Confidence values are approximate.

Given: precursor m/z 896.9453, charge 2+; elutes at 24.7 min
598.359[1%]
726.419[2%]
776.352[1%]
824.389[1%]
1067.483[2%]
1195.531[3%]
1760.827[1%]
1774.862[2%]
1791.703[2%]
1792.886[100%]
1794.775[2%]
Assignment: IKQDIQGGESFESQAR
P(correct): 0.90
PTMs: none
Chemical formula: C75H121N23O28
Precursor mass error: +0.5 ppm
Measured neutral mass: 1791.876 Da
Order taken from the database: I1-K2, Q3-I5, G7-E9, S10-R16
Ions assigned:
1792.886  parent
1195.531  y11
726.419  b6
1067.483  y10
824.389  y7
598.359  b5
776.352  y14++

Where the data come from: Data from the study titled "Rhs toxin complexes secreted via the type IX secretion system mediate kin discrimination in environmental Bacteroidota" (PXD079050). Sample species: Chryseobacterium nematophagum. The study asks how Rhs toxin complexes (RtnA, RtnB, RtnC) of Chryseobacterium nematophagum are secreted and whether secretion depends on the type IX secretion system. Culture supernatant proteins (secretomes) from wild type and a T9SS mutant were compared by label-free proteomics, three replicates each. Recorded for this sample: material: culture supernatant (secreted proteins); genotype: wild type; time: overnight culture; extract: TCA precipitation. The proteins were cleaved with trypsin. Measured on timsTOF HT.